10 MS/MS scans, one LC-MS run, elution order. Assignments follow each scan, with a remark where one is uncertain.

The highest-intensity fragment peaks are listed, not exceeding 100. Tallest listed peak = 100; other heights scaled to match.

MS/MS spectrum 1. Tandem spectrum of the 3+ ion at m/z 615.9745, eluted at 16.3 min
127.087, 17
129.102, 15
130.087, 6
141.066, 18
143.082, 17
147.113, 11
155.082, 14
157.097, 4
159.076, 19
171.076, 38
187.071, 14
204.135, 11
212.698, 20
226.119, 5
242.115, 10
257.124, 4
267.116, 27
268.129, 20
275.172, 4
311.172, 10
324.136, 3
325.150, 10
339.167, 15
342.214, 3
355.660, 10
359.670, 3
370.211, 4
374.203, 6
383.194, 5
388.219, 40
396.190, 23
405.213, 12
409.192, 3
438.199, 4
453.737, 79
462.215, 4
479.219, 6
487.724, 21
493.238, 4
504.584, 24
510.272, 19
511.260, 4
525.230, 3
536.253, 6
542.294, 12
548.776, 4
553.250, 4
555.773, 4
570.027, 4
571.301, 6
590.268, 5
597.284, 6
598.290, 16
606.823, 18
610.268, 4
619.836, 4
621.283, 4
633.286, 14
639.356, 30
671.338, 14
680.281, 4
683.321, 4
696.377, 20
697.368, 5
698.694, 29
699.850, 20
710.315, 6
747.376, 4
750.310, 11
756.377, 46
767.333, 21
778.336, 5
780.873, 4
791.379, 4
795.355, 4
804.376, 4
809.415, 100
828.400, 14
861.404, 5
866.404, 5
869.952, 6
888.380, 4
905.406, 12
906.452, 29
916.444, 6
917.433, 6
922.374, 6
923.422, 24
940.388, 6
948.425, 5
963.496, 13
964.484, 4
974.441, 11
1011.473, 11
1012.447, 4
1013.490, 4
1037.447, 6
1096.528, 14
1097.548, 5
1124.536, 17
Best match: TGP(ox)P(ox)GPSGISGPP(ox)GPPGP(ox)AGK
Assignment confidence: very low, 15%
Other contenders: TGPP(ox)GP(ox)SGISGPP(ox)GPPGP(ox)AGK [very low, 15%]
These differ only in where the modification sits.
Precursor neutral mass: 1844.902 Da
Peaks accounted for (top candidate):
| m/z | ion |
|---|---|
| 129.102 | y1-18 |
| 130.087 | y1-17 |
| 141.066 | b2-18 |
| 147.113 | y1 |
| 159.076 | b2 |
| 204.135 | y2 |
| 242.115 | int. GPS |
| 268.129 | int. P(ox)GP |
| 275.172 | y3 |
| 325.150 | int. GPP(ox)G |
| 339.167 | int. PGP(ox)A |
| 370.211 | y4-18 |
| 388.219 | y4 |
| 396.190 | int. PGP(ox)AG |
| 405.213 | y9^2 |
| 453.737 | y10^2 |
| 493.238 | int. PPGP(ox)AG |
| 525.230 | int. P(ox)P(ox)GPSG |
| 542.294 | y6 |
| 639.356 | y7 |
| 696.377 | y8 |
| 809.415 | y9 |
| 963.496 | y11 |

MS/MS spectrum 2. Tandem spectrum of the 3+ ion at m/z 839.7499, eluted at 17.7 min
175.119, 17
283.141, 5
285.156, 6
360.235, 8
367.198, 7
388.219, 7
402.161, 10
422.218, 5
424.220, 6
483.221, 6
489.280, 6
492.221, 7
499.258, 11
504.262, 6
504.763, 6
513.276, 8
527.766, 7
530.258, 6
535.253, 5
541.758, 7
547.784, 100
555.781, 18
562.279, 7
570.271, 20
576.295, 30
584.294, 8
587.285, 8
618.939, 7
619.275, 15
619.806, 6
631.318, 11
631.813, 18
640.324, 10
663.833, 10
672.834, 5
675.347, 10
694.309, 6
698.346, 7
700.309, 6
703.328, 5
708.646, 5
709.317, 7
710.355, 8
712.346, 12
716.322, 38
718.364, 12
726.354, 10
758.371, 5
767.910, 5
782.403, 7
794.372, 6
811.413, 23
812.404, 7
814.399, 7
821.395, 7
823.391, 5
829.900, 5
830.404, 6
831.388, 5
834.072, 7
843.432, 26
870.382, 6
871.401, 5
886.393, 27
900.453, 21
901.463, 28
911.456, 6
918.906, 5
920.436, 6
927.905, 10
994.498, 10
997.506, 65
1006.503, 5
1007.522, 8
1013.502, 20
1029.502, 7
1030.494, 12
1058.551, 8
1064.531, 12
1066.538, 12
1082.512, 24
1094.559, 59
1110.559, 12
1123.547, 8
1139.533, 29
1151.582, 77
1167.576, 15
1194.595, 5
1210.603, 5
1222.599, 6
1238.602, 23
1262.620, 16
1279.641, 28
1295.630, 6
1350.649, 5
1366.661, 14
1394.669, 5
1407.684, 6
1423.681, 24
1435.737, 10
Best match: GDTGAKGEP(ox)GPVGVQGPPGPAGEEGKR
Assignment confidence: medium, 70%
Precursor neutral mass: 2516.228 Da
Peaks accounted for:
| m/z | ion |
|---|---|
| 175.119 | y1 |
| 283.141 | int. QGP |
| 285.156 | int. GVQ |
| 360.235 | y3 |
| 367.198 | int. P(ox)GPV |
| 402.161 | b5 |
| 422.218 | y8^2 |
| 424.220 | int. P(ox)GPVG |
| 483.221 | b11-18^2 |
| 489.280 | y4 |
| 492.221 | b11^2 |
| 499.258 | y10^2 |
| 530.258 | b6 |
| 541.758 | b12^2 |
| 547.784 | y11^2 |
| 570.271 | b13^2 |
| 576.295 | y12^2 |
| 587.285 | b7 |
| 619.806 | b14^2 |
| 631.318 | y13-18^2 |
| 631.813 | y13-17^2 |
| 640.324 | y13^2 |
| 675.347 | y6 |
| 712.346 | b16^2 |
| 716.322 | b8 |
| 718.364 | y15^2 |
| 767.910 | y16^2 |
| 782.403 | y25^3 |
| 834.072 | precursor-17^3 |
| 843.432 | y8 |
| 886.393 | b10 |
| 900.453 | y9 |
| 901.463 | y19^2 |
| 994.498 | y21^2 |
| 997.506 | y10 |
| 1058.551 | y22^2 |
| 1082.512 | b12 |
| 1094.559 | y11 |
| 1139.533 | b13 |
| 1151.582 | y12 |
| 1210.603 | a14 |
| 1238.602 | b14 |
| 1262.620 | y13-17 |
| 1279.641 | y13 |
| 1366.661 | b15 |
| 1423.681 | b16 |
| 1435.737 | y15 |

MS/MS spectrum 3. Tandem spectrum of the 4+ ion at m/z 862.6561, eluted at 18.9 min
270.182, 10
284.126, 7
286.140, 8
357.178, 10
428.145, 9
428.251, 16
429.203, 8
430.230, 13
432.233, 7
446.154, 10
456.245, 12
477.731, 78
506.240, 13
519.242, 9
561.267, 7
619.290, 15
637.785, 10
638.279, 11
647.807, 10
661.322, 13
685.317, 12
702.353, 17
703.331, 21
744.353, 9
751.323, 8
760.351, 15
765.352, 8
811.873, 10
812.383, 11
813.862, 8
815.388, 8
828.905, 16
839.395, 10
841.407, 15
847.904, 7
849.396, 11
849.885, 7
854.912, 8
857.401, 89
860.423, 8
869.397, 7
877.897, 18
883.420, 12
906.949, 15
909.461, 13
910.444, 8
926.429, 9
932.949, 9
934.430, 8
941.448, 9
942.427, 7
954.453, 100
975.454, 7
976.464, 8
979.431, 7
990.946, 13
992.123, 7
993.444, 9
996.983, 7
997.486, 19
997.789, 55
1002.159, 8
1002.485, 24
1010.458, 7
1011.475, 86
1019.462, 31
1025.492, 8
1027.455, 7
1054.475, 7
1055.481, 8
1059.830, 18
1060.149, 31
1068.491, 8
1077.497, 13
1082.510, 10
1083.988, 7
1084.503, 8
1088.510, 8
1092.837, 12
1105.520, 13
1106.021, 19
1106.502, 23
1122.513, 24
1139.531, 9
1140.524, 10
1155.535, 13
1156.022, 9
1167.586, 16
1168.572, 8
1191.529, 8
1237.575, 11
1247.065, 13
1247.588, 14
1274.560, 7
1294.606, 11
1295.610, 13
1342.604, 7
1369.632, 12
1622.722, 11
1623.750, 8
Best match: no peptide assigned
Precursor neutral mass: 3446.595 Da

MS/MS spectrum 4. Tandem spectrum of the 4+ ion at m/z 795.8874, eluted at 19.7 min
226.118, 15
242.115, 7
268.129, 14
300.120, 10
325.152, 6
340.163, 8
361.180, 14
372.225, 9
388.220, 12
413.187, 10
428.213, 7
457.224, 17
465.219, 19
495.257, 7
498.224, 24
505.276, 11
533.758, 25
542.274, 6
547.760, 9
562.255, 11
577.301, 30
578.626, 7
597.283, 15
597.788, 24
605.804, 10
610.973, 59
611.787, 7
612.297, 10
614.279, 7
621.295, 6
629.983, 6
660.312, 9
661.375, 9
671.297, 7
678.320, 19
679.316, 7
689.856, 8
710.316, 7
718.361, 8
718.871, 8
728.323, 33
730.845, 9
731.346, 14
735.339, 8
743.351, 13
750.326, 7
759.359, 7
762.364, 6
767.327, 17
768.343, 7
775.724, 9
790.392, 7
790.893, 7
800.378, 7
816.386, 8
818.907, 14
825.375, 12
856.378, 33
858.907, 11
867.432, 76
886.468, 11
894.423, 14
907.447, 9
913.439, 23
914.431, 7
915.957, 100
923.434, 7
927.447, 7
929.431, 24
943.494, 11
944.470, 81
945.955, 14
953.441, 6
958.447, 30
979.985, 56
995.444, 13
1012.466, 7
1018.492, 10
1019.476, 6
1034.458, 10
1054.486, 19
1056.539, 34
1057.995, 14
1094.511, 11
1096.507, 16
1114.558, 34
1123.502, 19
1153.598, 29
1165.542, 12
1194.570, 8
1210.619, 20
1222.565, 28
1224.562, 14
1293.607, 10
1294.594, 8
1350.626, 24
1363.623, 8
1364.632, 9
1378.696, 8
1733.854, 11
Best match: no reliable match
Precursor neutral mass: 3179.520 Da

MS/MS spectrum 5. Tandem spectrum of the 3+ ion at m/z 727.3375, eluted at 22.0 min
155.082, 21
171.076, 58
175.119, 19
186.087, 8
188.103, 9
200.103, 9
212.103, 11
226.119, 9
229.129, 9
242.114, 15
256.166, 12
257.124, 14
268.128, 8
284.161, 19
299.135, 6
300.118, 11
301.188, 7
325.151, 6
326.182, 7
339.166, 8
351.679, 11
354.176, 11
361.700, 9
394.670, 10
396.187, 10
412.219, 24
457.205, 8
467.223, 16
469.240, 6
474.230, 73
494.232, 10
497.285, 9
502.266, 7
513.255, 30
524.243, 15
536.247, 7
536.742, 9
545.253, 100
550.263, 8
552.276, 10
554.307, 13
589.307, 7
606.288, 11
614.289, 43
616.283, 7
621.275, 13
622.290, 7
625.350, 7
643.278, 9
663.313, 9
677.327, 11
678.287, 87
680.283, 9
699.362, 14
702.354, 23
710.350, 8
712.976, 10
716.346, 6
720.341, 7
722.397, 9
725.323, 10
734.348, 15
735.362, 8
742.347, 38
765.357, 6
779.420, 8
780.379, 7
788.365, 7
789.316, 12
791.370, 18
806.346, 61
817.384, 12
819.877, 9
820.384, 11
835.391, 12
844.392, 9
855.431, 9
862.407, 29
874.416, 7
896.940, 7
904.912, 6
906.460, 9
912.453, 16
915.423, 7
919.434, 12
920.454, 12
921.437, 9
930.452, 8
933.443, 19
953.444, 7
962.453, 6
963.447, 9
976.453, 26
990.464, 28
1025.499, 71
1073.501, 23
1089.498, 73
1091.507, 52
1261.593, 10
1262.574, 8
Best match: GAAGPP(ox)GPP(ox)GAAGTP(ox)GLQGM(ox)P(ox)GER
Assignment confidence: medium, 65%
Precursor neutral mass: 2178.991 Da
Peaks accounted for:
| m/z | ion |
|---|---|
| 155.082 | int. GP |
| 171.076 | int. P(ox)G |
| 175.119 | y1 |
| 186.087 | int. QG |
| 200.103 | b3 |
| 226.119 | int. AGP |
| 229.129 | a4 |
| 242.114 | int. P(ox)GA |
| 257.124 | b4 |
| 268.128 | int. GPP(ox) |
| 284.161 | int. P(ox)GL |
| 300.118 | int. P(ox)GE |
| 325.151 | int. GPP(ox)G |
| 326.182 | a5 |
| 339.166 | int. AGPP(ox) |
| 354.176 | b5 |
| 394.670 | y7-18^2 |
| 412.219 | int. P(ox)GLQ |
| 457.205 | y4-17 |
| 467.223 | b6 |
| 469.240 | int. P(ox)GLQG |
| 474.230 | y4 |
| 513.255 | y10-64^2 |
| 524.243 | b7 |
| 536.247 | y10-18^2 |
| 536.742 | y10-17^2 |
| 545.253 | y10^2 |
| 614.289 | y6-64 |
| 678.287 | y6 |
| 734.348 | b9 |
| 742.347 | y7-64 |
| 789.316 | y7-17 |
| 791.370 | b10 |
| 806.346 | y7 |
| 819.877 | y17-18^2 |
| 820.384 | y17-18^2+i |
| 844.392 | b11-18 |
| 855.431 | y8-64 |
| 862.407 | b11 |
| 904.912 | y19-18^2 |
| 912.453 | y9-64 |
| 915.423 | b12-18 |
| 919.434 | y8 |
| 930.452 | y20-64^2 |
| 933.443 | b12 |
| 953.444 | y20-18^2 |
| 962.453 | y20^2 |
| 976.453 | y9 |
| 990.464 | b13 |
| 1025.499 | y10-64 |
| 1073.501 | b14-18 |
| 1089.498 | y10 |
| 1091.507 | b14 |
| 1261.593 | b16 |

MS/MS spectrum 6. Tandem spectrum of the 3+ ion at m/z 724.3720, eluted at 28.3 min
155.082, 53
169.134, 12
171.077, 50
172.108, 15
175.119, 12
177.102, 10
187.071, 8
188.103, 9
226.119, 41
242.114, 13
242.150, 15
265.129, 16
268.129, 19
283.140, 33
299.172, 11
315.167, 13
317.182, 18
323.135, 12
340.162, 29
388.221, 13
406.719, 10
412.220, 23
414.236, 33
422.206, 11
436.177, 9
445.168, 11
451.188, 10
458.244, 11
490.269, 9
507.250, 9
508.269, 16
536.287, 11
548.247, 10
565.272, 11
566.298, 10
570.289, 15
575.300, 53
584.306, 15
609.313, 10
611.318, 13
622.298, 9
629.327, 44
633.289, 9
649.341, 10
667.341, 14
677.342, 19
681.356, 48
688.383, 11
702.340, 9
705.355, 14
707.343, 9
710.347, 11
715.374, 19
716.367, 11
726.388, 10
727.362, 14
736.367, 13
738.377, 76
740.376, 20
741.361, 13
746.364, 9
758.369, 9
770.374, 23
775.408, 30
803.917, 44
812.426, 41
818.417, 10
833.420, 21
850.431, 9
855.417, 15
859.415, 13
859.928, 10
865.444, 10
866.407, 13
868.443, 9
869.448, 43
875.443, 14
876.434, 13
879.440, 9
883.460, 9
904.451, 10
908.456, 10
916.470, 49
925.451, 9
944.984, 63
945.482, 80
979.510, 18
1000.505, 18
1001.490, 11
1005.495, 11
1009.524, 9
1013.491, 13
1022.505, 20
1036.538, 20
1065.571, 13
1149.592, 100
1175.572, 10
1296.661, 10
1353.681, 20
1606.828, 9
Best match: GPQGPQGPVGFP(ox)GP(ox)KGPP(ox)GPP(ox)GK
Assignment confidence: low, 40%
Precursor neutral mass: 2170.094 Da
Peaks accounted for:
| m/z | ion |
|---|---|
| 155.082 | b2 |
| 171.077 | int. P(ox)G |
| 226.119 | int. PQ |
| 242.150 | int. P(ox)K |
| 265.129 | b3-18 |
| 268.129 | int. GPP(ox) |
| 283.140 | b3 |
| 299.172 | y3-18 |
| 317.182 | y3 |
| 323.135 | b4-17 |
| 340.162 | b4 |
| 412.220 | int. P(ox)GP(ox)K |
| 414.236 | y4 |
| 490.269 | y10^2 |
| 536.287 | int. PQGPVG |
| 548.247 | b6-17 |
| 565.272 | b6 |
| 566.298 | int. P(ox)GP(ox)KGP |
| 575.300 | y12^2 |
| 584.306 | y6 |
| 622.298 | b7 |
| 677.342 | y14^2 |
| 681.356 | y7 |
| 738.377 | y8 |
| 775.408 | y16^2 |
| 803.917 | y17^2 |
| 818.417 | b9 |
| 875.443 | b10 |
| 879.440 | b19^2 |
| 916.470 | y19^2 |
| 944.984 | y20^2 |
| 945.482 | y20^2+i |
| 979.510 | y10 |
| 1000.505 | y21-17^2 |
| 1005.495 | b11-17 |
| 1022.505 | b11 |
| 1036.538 | y11 |
| 1149.592 | y12 |
| 1296.661 | y13 |
| 1353.681 | y14 |
| 1606.828 | y17 |

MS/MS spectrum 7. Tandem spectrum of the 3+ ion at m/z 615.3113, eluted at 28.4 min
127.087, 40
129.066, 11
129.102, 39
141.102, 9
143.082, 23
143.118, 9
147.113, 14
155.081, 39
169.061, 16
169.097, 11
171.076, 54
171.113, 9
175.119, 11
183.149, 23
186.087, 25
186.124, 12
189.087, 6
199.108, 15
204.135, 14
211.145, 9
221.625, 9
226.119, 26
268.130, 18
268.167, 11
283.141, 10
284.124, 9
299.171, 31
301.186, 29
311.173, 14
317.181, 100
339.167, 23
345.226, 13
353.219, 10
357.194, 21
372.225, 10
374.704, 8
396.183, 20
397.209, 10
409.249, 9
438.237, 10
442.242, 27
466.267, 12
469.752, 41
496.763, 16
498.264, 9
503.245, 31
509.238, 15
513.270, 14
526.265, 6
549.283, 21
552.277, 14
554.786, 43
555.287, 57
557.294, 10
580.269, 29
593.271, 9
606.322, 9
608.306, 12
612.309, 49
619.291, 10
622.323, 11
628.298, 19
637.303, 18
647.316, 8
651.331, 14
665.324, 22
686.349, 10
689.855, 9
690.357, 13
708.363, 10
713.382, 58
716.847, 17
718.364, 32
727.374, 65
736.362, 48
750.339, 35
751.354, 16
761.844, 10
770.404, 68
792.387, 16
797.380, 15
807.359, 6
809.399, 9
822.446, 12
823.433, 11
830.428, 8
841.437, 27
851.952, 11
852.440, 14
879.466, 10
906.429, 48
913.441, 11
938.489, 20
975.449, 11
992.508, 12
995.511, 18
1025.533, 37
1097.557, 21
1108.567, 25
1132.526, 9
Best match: VGP(ox)P(ox)GPAGAP(ox)GPAGPLGEP(ox)GK
Assignment confidence: very low, 35%
Other contenders: VGPP(ox)GP(ox)AGAP(ox)GPAGPLGEP(ox)GK [very low, 35%]
These differ only in where the modification sits.
Precursor neutral mass: 1842.912 Da
Peaks accounted for (top candidate):
| m/z | ion |
|---|---|
| 129.102 | a2 |
| 147.113 | y1 |
| 186.124 | y2-18 |
| 204.135 | y2 |
| 226.119 | int. GPA |
| 268.130 | int. P(ox)GP |
| 268.167 | int. GPL |
| 283.141 | int. GPAG |
| 284.124 | int. GP(ox)P(ox) |
| 299.171 | y3-18 |
| 317.181 | y3 |
| 339.167 | int. P(ox)GPA |
| 357.194 | y7^2 |
| 397.209 | int. PLGE |
| 469.752 | y10^2 |
| 498.264 | y11^2 |
| 503.245 | y5 |
| 509.238 | int. P(ox)P(ox)GPAG |
| 554.786 | y12^2 |
| 555.287 | y12^2+i |
| 608.306 | b7 |
| 647.316 | b8-18 |
| 665.324 | b8 |
| 708.363 | a9 |
| 713.382 | y7 |
| 718.364 | b9-18 |
| 736.362 | b9 |
| 770.404 | y8 |
| 823.433 | y9-18 |
| 841.437 | y9 |
| 906.429 | b11 |
| 938.489 | y10 |
| 995.511 | y11 |
| 1108.567 | y12 |

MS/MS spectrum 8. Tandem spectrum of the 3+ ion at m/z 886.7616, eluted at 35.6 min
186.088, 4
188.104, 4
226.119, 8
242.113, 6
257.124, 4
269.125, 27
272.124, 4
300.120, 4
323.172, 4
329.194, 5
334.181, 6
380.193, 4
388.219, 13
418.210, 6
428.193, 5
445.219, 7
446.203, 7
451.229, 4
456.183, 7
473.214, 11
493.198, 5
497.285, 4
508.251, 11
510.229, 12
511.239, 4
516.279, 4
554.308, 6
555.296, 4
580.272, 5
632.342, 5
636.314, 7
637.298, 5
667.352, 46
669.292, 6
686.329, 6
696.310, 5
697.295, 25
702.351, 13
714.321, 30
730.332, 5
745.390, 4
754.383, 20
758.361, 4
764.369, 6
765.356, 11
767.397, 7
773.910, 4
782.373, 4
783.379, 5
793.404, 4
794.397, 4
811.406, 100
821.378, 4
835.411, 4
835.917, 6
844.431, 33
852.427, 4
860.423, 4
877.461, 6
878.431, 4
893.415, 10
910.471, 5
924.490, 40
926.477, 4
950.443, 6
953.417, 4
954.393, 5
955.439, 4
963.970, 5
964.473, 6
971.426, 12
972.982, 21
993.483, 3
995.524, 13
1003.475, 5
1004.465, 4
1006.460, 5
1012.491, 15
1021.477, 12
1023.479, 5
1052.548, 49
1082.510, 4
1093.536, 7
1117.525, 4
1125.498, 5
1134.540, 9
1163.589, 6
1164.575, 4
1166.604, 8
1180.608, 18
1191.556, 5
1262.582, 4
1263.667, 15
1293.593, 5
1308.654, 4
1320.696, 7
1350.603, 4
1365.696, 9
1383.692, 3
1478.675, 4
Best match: GFPGNP(ox)GAP(ox)GSPGPAGQQGAIGSP(ox)GPAGPR
Assignment confidence: medium, 75%
Precursor neutral mass: 2657.263 Da
Peaks accounted for:
| m/z | ion |
|---|---|
| 186.088 | int. GQ |
| 226.119 | int. GPA |
| 242.113 | int. P(ox)GA |
| 257.124 | int. QQ |
| 269.125 | int. PGN |
| 323.172 | int. PGPA |
| 329.194 | y3 |
| 334.181 | y7^2 |
| 380.193 | int. PGPAG |
| 445.219 | a5 |
| 456.183 | b5-17 |
| 473.214 | b5 |
| 497.285 | y5 |
| 508.251 | int. PGPAGQ |
| 510.229 | int. PGNP(ox)GA |
| 554.308 | y6 |
| 667.352 | y7 |
| 686.329 | a8 |
| 696.310 | b8-18 |
| 697.295 | b8-17 |
| 714.321 | b8 |
| 754.383 | y8 |
| 767.397 | y17^2 |
| 793.404 | y9-18 |
| 811.406 | y9 |
| 835.917 | y19-17^2 |
| 844.431 | y19^2 |
| 924.490 | y10 |
| 953.417 | b11-18 |
| 954.393 | b11-17 |
| 963.970 | y22-18^2 |
| 964.473 | y22-17^2 |
| 971.426 | b11 |
| 972.982 | y22^2 |
| 995.524 | y11 |
| 1052.548 | y12 |
| 1093.536 | y25^2 |
| 1125.498 | b13 |
| 1163.589 | y13-17 |
| 1180.608 | y13 |
| 1293.593 | b15 |
| 1308.654 | y14 |
| 1350.603 | b16 |
| 1365.696 | y15 |
| 1478.675 | b17 |

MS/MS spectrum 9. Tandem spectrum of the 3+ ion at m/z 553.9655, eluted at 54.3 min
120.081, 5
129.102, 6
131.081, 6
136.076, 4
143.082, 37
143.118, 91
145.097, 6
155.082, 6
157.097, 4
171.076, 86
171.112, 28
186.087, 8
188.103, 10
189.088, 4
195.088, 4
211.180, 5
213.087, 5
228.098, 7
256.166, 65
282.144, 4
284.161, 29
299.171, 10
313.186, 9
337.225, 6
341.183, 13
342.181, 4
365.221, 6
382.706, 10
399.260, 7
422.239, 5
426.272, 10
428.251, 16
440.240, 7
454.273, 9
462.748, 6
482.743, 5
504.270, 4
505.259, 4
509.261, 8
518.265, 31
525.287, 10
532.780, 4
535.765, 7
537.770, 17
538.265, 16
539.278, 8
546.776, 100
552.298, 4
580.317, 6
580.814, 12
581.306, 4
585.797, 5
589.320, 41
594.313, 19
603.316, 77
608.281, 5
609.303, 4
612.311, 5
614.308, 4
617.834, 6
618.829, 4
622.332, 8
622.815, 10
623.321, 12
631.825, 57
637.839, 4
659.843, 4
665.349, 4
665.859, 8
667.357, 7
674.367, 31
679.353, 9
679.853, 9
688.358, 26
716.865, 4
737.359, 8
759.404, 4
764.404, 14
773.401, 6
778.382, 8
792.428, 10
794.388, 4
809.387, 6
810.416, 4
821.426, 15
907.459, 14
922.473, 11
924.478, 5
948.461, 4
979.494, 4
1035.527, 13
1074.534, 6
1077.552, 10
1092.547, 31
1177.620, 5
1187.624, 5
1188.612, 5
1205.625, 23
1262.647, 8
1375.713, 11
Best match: unknown
Precursor neutral mass: 1658.875 Da

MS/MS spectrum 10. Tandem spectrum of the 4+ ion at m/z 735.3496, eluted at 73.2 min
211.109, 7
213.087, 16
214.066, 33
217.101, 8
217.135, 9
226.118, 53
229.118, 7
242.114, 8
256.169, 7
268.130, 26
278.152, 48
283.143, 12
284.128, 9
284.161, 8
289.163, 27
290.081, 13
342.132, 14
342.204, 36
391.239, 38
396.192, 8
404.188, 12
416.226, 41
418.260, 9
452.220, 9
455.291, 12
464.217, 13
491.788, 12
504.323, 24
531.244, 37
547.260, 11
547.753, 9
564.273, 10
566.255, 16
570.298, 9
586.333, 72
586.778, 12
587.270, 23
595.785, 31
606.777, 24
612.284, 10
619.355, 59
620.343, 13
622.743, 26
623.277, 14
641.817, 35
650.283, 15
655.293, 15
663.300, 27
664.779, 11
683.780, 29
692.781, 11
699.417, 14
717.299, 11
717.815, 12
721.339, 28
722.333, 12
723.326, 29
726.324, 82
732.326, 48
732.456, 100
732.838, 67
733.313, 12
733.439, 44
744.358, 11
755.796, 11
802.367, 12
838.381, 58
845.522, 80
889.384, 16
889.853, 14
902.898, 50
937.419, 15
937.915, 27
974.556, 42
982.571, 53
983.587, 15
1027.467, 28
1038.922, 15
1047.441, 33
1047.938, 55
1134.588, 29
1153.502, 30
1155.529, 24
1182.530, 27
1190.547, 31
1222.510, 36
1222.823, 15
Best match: GPEGPQGPP(ox)GHQGPPGPDEC(cam)EILDIIMK
Assignment confidence: medium, 70%
Precursor neutral mass: 2937.369 Da
Peaks accounted for:
| m/z | ion |
|---|---|
| 268.130 | int. GPP(ox) |
| 278.152 | y2 |
| 283.143 | int. GPQ |
| 284.128 | b3 |
| 342.132 | int. PDE |
| 342.204 | int. ILD |
| 391.239 | y3 |
| 396.192 | int. QGPP(ox) |
| 455.291 | int. ILDI |
| 464.217 | int. PPGPD |
| 504.323 | y4 |
| 566.255 | b6 |
| 606.777 | b13^2 |
| 619.355 | y5 |
| 623.277 | b7 |
| 655.293 | b14^2 |
| 723.326 | b16-18^2 |
| 732.326 | b16^2 |
| 838.381 | b18^2 |
| 845.522 | y7 |
| 902.898 | b19^2 |
| 974.556 | y8 |
| 1027.467 | b11 |
| 1038.922 | b21-17^2 |
| 1047.441 | b21^2 |
| 1047.938 | b21^2+i |
| 1134.588 | y9 |
| 1155.529 | b12 |

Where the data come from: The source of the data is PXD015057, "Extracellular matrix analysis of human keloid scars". The sample material stems from Homo sapiens. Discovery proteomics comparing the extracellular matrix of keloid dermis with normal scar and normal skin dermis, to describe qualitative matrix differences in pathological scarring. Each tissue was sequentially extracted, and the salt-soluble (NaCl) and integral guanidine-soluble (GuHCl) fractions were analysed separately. The sample: material: dermis (de-epithelialized skin); extract: 4 M guanidine hydrochloride (integral ECM fraction). Cleavage enzyme: trypsin. Data acquired on Q Exactive.